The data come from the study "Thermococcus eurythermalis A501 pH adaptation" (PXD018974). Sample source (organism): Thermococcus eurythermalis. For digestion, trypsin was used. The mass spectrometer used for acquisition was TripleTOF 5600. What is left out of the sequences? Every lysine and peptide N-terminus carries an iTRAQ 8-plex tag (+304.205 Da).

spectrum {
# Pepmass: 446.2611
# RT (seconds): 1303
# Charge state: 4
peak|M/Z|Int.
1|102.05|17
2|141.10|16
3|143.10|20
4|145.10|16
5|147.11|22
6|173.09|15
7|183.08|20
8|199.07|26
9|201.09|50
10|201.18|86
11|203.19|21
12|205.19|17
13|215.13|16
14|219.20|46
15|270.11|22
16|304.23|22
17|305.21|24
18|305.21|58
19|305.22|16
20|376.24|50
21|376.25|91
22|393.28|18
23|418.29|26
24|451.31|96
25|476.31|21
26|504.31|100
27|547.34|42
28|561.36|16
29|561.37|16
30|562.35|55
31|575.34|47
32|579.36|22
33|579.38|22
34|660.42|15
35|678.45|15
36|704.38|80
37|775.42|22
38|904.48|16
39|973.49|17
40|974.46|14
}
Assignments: 451.31 y1 +K | 579.38 y2 +Q | 678.45 y3 +V | 376.25 b1 +A | 504.31 b2 +Q | 575.34 b3 +A | 704.38 b4 +E | 775.42 b5 +A | 904.48 b6 +E | 561.36 y2-H2O | 562.35 y2-NH3 | 660.42 y3-H2O | 973.49 b7-H2O | 974.46 b7-NH3 | 476.31 a2 | 547.34 a3 | 173.09 int AE-CO | 183.08 int AE-H2O | 201.09 int AE | 102.05 E immonium | 305.21 whole tag
Proposed sequence: AQAEAESLVQK (prob. 99%)
Mods: only the fixed ones
Molecular formula: C63[13C]14H132N20[15N]2O25
Calculated mass: 1781.0144 Da
Explained intensity: 62%
Cleavages seen: 9 of 10
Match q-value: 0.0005
Protein's organism: Thermococcus eurythermalis
Observed mass: 1781.015 Da